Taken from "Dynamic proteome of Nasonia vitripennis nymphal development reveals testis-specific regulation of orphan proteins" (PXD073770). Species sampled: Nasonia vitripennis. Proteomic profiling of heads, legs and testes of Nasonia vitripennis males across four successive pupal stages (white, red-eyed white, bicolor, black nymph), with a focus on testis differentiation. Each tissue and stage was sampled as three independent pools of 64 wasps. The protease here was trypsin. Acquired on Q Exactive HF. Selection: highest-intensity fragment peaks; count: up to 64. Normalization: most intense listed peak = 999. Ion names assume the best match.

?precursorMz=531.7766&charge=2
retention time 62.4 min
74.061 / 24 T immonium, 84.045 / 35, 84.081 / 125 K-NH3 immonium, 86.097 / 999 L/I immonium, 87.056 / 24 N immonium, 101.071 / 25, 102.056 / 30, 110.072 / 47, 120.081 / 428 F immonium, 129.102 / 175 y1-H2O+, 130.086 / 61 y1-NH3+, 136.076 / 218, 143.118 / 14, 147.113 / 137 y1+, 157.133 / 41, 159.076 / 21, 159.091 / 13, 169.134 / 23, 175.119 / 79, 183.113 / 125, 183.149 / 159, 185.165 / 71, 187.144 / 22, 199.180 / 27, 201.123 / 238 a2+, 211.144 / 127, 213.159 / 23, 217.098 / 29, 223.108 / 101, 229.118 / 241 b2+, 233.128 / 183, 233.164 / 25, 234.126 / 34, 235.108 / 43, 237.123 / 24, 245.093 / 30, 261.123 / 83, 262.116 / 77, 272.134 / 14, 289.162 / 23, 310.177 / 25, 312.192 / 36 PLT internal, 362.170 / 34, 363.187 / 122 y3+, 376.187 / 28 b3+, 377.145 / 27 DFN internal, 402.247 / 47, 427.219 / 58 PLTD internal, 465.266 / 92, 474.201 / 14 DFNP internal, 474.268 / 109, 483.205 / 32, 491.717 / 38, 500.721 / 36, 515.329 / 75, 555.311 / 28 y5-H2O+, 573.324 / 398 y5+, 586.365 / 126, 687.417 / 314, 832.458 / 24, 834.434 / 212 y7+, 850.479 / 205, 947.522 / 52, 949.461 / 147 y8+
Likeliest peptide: LDFNPLTDK
Match probability: 99%
Not ruled out: nothing close
Calculated monoisotopic mass: 1061.5393 Da; Mass error: -0.6 ppm; Intensity explained: 54%; Bond coverage: 6 of 8; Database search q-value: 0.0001; Source protein: Aconitate hydratase, mitochondrial (A0A7M7IW42); Protein positions: 511-519; Organism: Nasonia vitripennis; Order not shown by the fragments: P5-L6, T7-D8
Looks chimeric with: LPYTALLNR, 2+, precursor 530.81. Ions: 175.119 y1+, 211.144 b2+, 289.162 y2+, 402.247 y3+, 515.329 y4+, 586.365 y5+, 687.417 y6+, 850.479 y7+